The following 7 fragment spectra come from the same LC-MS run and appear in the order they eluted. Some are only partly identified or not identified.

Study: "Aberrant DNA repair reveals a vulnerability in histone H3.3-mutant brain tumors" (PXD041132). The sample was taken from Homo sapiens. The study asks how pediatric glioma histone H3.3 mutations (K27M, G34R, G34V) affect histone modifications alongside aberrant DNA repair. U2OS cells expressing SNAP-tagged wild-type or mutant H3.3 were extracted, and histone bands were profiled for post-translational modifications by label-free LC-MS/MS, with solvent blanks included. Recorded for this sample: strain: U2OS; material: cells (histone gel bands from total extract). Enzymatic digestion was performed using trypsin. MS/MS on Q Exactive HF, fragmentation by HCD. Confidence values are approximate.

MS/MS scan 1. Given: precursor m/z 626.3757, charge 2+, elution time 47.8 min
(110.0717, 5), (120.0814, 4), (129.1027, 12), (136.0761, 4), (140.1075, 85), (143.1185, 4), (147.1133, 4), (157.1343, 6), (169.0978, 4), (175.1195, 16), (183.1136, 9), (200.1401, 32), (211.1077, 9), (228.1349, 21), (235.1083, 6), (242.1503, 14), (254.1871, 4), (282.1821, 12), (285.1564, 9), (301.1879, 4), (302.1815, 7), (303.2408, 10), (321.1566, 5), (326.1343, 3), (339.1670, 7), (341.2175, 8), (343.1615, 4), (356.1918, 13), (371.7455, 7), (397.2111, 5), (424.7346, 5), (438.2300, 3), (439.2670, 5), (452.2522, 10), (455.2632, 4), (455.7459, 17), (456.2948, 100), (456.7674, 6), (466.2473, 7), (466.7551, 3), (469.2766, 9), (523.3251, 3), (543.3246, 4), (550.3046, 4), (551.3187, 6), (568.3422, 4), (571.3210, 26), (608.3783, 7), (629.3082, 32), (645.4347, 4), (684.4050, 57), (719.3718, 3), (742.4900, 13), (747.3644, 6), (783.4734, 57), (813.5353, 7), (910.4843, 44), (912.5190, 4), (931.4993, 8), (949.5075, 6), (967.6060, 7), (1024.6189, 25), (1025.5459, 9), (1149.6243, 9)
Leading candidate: LNGK[Propionyl]VIDPK[Propionyl]R - fairly confident, 90%
Theoretical neutral mass: 1250.7347 Da; Mass error: +1.7 ppm; Precursor neutral mass: 1250.737 Da; Stretches of unproven order: L1-N2, P8-K9
Assignments:
y(1) +R: 175.1195
y(3) +PK[Propionyl]: 456.2948
y(4) +D: 571.3210
y(5) +I: 684.4050
y(6) +V: 783.4734
y(8) +GK[Propionyl]: 1024.6189
b(2) +LN: 228.1349
b(3) +G: 285.1564
b(4) +K[Propionyl]: 469.2766
b(5) +V: 568.3422
b(6)++ +I: 341.2175
y(3)-NH3: 439.2670
b(2)-NH3: 211.1077
b(4)-NH3: 452.2522
b(5)-NH3: 551.3187
a(2): 200.1401
internal GK[Propionyl]: 242.1503
internal PK[Propionyl]-CO: 254.1871
internal PK[Propionyl]: 282.1821
internal NGK[Propionyl]: 356.1918
internal DPK[Propionyl]: 397.2111
internal NGK[Propionyl]V: 455.2632

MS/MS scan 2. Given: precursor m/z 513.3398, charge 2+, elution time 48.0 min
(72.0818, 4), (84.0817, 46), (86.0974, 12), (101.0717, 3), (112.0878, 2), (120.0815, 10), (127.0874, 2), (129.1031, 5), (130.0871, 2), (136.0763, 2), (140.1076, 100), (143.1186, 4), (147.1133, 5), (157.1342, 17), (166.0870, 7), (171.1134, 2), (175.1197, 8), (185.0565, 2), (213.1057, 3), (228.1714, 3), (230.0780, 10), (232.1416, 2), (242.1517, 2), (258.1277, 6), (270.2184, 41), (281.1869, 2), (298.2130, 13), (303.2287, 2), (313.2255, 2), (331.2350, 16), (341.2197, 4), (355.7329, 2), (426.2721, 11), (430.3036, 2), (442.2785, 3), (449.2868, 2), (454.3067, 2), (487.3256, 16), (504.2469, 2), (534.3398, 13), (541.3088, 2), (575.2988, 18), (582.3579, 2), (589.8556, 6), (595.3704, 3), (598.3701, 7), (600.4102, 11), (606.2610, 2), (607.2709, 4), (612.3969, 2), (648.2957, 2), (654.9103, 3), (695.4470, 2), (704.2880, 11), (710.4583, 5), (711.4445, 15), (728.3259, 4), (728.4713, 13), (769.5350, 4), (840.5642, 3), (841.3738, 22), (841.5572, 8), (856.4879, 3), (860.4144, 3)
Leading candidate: K[Propionyl]LQIGVK[Propionyl]K - fairly confident, 90%
Theoretical neutral mass: 1024.6645 Da; Mass error: +0.6 ppm; Precursor neutral mass: 1024.665 Da; Stretches of unproven order: none
Assignments:
y(1) +K: 147.1133
y(2) +K[Propionyl]: 331.2350
y(3) +V: 430.3036
y(4) +G: 487.3256
y(5) +I: 600.4102
y(6) +Q: 728.4713
y(7) +L: 841.5572
b(2) +K[Propionyl]L: 298.2130
b(3) +Q: 426.2721
b(6) +IGV: 695.4470
y(1)-H2O: 129.1031
y(1)-NH3: 130.0871
y(2)-H2O: 313.2255
y(6)-NH3: 711.4445
b(2)-NH3: 281.1869
a(1): 157.1342
a(2): 270.2184
internal GVK[Propionyl]: 341.2197
internal IGVK[Propionyl]: 454.3067
imm V: 72.0818
imm K-NH3: 84.0817
imm L/I: 86.0974
imm Q: 101.0717

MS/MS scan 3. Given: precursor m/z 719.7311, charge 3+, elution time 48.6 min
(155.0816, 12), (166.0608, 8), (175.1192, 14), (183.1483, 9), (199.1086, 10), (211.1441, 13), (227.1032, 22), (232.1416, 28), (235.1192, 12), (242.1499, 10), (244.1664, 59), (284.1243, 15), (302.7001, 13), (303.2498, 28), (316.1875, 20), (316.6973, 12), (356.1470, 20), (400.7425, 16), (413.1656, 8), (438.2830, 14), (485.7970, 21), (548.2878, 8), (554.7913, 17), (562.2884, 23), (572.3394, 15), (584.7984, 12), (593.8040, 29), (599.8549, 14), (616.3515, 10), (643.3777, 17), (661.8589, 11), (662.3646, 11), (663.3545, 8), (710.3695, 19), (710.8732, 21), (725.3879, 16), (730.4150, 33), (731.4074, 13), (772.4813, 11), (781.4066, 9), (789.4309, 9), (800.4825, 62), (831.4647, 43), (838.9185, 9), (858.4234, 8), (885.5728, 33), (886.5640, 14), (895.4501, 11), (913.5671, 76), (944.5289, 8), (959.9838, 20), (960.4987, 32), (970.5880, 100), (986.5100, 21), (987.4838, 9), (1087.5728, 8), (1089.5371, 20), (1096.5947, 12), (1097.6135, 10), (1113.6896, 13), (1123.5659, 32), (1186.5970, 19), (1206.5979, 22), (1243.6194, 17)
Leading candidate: K[Propionyl]PRPPPALGPEETSASAGLPK isolated at M+1 - tentative, 40%; else [Propionyl]-KPRPPPALGPEETSASAGLPK isolated at M+1 - doubtful, 35%; else something unlisted - doubtful, 25%
Precursor neutral mass: 2156.171 Da (M+1 peak)
Assignments (best match):
y(2) +PK: 244.1664
y(6): 572.3394
y(7) +A: 643.3777
y(8) +S: 730.4150
y(9) +T: 831.4647
y(10) +E: 960.4987
y(11) +E: 1089.5371
y(12) +P: 1186.5970
y(12)++: 593.8040
y(13) +G: 1243.6194
b(3) +K[Propionyl]PR: 438.2830
b(5)++ +PP: 316.6973
b(7) +PA: 800.4825
b(7)++: 400.7425
b(8) +L: 913.5671
b(9) +G: 970.5880
b(9)++: 485.7970
b(12)++ +PEE: 663.3545
y(12)-H2O++: 584.7984
a(7): 772.4813
a(8): 885.5728
internal GP: 155.0816
internal LP-CO: 183.1483
internal PE-CO: 199.1086
internal LP: 211.1441
internal PE: 227.1032
internal ALG: 242.1499
internal GPE: 284.1243
internal PEE: 356.1470
internal GPEE: 413.1656

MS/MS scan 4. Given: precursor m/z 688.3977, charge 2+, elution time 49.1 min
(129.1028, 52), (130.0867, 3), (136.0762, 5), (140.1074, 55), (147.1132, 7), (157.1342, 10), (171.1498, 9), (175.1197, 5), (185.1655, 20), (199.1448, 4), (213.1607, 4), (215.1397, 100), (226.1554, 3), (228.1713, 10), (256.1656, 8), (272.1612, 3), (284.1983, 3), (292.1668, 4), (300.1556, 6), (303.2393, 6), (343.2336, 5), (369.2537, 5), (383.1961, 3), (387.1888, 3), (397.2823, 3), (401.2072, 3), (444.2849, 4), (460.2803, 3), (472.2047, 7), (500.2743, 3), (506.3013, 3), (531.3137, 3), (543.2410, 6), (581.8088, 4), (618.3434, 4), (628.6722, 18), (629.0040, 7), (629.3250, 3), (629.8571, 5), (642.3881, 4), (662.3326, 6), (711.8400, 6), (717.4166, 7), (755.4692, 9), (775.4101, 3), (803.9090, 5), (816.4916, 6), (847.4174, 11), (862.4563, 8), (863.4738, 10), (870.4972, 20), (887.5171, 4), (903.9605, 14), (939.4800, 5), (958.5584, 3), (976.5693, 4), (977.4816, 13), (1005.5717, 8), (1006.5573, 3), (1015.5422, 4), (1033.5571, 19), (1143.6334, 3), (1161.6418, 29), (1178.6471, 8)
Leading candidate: KLESK[Propionyl]LDYKPV - fairly confident, 90%
Theoretical neutral mass: 1374.7759 Da; Mass error: +3.6 ppm; Precursor neutral mass: 1374.781 Da; Stretches of unproven order: K1-E3, S4-K5
Assignments:
y(2) +PV: 215.1397
y(3) +K: 343.2336
y(4) +Y: 506.3013
y(8): 1005.5717
b(5): 642.3881
b(6) +L: 755.4692
b(7) +D: 870.4972
b(8) +Y: 1033.5571
b(9) +K: 1161.6418
b(10)++ +P: 629.8571
b(8)-H2O: 1015.5422
b(9)-H2O: 1143.6334
internal ESK[Propionyl]-H2O: 383.1961
internal ESK[Propionyl]: 401.2072
internal SK[Propionyl]LD: 500.2743
imm Y: 136.0762

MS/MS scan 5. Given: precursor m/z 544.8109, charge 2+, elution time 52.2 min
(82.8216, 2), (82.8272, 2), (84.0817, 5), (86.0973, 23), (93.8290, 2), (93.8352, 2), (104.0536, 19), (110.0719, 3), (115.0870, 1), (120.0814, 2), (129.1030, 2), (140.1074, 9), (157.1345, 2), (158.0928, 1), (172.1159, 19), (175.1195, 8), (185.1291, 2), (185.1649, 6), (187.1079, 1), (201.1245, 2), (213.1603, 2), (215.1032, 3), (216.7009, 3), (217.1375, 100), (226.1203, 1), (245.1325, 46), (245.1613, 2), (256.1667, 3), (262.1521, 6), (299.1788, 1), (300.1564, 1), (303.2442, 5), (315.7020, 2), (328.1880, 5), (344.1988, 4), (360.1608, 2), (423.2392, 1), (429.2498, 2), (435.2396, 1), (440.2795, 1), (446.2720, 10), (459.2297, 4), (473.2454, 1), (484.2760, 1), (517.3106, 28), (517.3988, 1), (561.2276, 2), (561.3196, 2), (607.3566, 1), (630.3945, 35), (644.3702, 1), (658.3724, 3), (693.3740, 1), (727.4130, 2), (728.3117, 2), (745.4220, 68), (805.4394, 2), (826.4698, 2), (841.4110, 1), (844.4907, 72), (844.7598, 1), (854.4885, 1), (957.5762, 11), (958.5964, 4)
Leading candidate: MLVDLAK[Propionyl]SR - fairly confident, 90%
Theoretical neutral mass: 1087.6060 Da; Mass error: +1.2 ppm; Precursor neutral mass: 1087.607 Da; Stretches of unproven order: none
Assignments:
y(1) +R: 175.1195
y(2) +S: 262.1521
y(3) +K[Propionyl]: 446.2720
y(4) +A: 517.3106
y(5) +L: 630.3945
y(5)++: 315.7020
y(6) +D: 745.4220
y(7) +V: 844.4907
y(8) +L: 957.5762
b(2) +ML: 245.1325
b(3) +V: 344.1988
b(4) +D: 459.2297
y(1)-NH3: 158.0928
y(3)-NH3: 429.2498
y(6)-H2O: 727.4130
a(2): 217.1375
internal LA-CO: 157.1345
internal LA: 185.1291
internal LV-CO: 185.1649
internal VD-CO: 187.1079
internal LV: 213.1603
internal VD: 215.1032
internal AK[Propionyl]: 256.1667
internal DLA: 300.1564
internal LVD: 328.1880
internal DLAK[Propionyl]: 484.2760
imm L/I: 86.0973
imm M: 104.0536

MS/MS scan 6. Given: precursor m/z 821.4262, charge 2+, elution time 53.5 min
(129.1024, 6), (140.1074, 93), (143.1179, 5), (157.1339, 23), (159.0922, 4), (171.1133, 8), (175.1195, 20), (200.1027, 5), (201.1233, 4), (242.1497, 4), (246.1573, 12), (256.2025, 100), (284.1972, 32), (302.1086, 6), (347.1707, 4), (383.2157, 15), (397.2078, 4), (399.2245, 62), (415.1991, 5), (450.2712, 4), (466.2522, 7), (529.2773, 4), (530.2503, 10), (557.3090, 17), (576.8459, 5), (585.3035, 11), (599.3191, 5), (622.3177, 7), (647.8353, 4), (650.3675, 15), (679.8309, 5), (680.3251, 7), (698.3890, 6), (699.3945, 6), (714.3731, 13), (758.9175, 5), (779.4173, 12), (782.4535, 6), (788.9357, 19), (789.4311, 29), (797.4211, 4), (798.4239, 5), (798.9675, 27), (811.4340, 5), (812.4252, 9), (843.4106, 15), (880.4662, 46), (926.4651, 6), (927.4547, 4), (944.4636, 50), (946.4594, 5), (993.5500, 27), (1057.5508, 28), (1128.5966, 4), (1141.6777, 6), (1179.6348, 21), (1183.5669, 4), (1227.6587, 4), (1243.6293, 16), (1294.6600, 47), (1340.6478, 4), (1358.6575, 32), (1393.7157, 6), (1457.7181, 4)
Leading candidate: K[Propionyl]VDWLTEK[Propionyl]M[Oxidation]HAR - fairly confident, 90%
Theoretical neutral mass: 1640.8345 Da; Mass error: +2.1 ppm; Precursor neutral mass: 1640.838 Da; Stretches of unproven order: none
Assignments:
y(1) +R: 175.1195
y(2) +A: 246.1573
y(3) +H: 383.2157
y(4) +M[Oxidation]: 530.2503
y(5) +K[Propionyl]: 714.3731
y(6) +E: 843.4106
y(7) +T: 944.4636
y(8) +L: 1057.5508
y(8)++: 529.2773
y(9) +W: 1243.6293
y(9)++: 622.3177
y(10) +D: 1358.6575
y(10)++: 679.8309
y(11) +V: 1457.7181
b(2) +K[Propionyl]V: 284.1972
b(3) +D: 399.2245
b(4) +W: 585.3035
b(5) +L: 698.3890
y(4)-CH4SO: 466.2522
y(6)-CH4SO: 779.4173
y(7)-CH4SO: 880.4662
y(8)-CH4SO: 993.5500
y(9)-CH4SO: 1179.6348
y(10)-CH4SO: 1294.6600
y(10)-H2O: 1340.6478
y(10)-CH4SO++: 647.8353
y(11)-CH4SO: 1393.7157
a(1): 157.1339
a(2): 256.2025
a(4): 557.3090
precursor-CH4SO++: 789.4311
precursor-H2O++: 812.4252
internal DWL: 415.1991
imm W: 159.0922

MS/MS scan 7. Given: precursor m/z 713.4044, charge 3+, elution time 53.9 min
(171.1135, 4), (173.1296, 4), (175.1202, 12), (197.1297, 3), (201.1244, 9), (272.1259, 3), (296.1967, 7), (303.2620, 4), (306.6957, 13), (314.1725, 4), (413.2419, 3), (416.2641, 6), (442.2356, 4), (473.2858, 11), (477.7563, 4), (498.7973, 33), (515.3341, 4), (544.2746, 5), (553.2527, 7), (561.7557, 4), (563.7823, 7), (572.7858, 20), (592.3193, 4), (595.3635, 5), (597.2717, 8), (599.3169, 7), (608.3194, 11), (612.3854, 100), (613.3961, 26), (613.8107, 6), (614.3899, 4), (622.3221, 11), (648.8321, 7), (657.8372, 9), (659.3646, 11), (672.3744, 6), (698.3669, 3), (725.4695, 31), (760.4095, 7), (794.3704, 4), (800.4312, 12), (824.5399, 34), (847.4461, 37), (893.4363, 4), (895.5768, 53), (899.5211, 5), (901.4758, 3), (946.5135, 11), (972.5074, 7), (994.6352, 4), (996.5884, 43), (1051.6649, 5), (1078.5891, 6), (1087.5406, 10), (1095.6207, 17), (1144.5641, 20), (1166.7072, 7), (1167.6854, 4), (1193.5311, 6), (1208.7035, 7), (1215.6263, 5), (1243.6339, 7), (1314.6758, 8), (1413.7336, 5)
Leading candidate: TTRK[Propionyl]EQTADGVAVIPVLQR - fairly confident, 90%
Theoretical neutral mass: 2137.1855 Da; Mass error: +2.7 ppm; Precursor neutral mass: 2137.191 Da; Stretches of unproven order: T1-E5, L17-Q18
Assignments:
y(1) +R: 175.1202
y(3) +LQ: 416.2641
y(4) +V: 515.3341
y(5) +P: 612.3854
y(5)++: 306.6957
y(6) +I: 725.4695
y(7) +V: 824.5399
y(8) +A: 895.5768
y(9) +V: 994.6352
y(10) +G: 1051.6649
y(11) +D: 1166.7072
b(5): 672.3744
b(6) +Q: 800.4312
b(7) +T: 901.4758
b(8) +A: 972.5074
b(9) +D: 1087.5406
b(9)++: 544.2746
b(10) +G: 1144.5641
b(10)++: 572.7858
b(11) +V: 1243.6339
b(11)++: 622.3221
b(12) +A: 1314.6758
b(12)++: 657.8372
b(13) +V: 1413.7336
y(5)-NH3: 595.3635
b(7)-H2O++: 442.2356
b(8)-H2O++: 477.7563
b(10)-H2O++: 563.7823
b(11)-NH3++: 613.8107
b(12)-H2O++: 648.8321
b(13)-H2O++: 698.3669
internal VA: 171.1135
internal PV: 197.1297
internal DGV: 272.1259
internal K[Propionyl]E: 314.1725